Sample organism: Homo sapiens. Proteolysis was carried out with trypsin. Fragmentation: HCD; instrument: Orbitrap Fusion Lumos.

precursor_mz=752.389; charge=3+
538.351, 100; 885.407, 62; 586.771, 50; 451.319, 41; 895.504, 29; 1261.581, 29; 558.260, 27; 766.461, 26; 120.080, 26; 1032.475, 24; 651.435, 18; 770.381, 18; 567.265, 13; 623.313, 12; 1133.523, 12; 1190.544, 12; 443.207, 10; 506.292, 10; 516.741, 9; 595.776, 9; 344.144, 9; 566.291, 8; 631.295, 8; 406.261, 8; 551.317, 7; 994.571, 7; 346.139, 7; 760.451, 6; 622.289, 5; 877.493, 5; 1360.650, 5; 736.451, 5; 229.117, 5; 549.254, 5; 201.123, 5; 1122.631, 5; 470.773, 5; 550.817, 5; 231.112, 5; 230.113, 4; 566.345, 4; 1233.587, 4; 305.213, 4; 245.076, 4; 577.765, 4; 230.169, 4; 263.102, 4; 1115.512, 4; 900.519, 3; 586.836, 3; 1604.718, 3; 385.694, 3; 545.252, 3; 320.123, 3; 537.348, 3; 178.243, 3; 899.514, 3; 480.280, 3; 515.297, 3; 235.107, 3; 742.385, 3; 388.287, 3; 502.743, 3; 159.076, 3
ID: [TMTpro]-TC[Carbamidomethyl]GFDFTGAVEDISK[TMTpro] (prob. 99%)
PTMs: a TMTpro tag on the N-terminus, carbamidomethylation on C2 and a TMTpro tag on K15
Intensity explained: 69%
Cleavages seen: 14 of 14
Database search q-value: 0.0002
Peak annotations: 538.351 = y2, 885.407 = b5, 451.319 = y1, 895.504 = y5, 1261.581 = b9, 766.461 = y4, 120.080 = immonium F, 1032.475 = b6, 651.435 = y3, 770.381 = b4, 623.313 = b3, 1133.523 = b7, 1190.544 = b8, 344.144 = int. VED, 566.291 = b2, 406.261 = b1, 994.571 = y6, 877.493 = y5-H2O, 1360.650 = b10, 229.117 = int. VE, 201.123 = int. IS, 1122.631 = y8, 230.113 = int. TGA, 1233.587 = a9, 305.213 = intact tag, 245.076 = int. ED, 263.102 = int. FD, 1115.512 = b7-H2O, 1604.718 = b12, 320.123 = int. GFD, 235.107 = int. FD-CO, 742.385 = a4, 159.076 = int. TG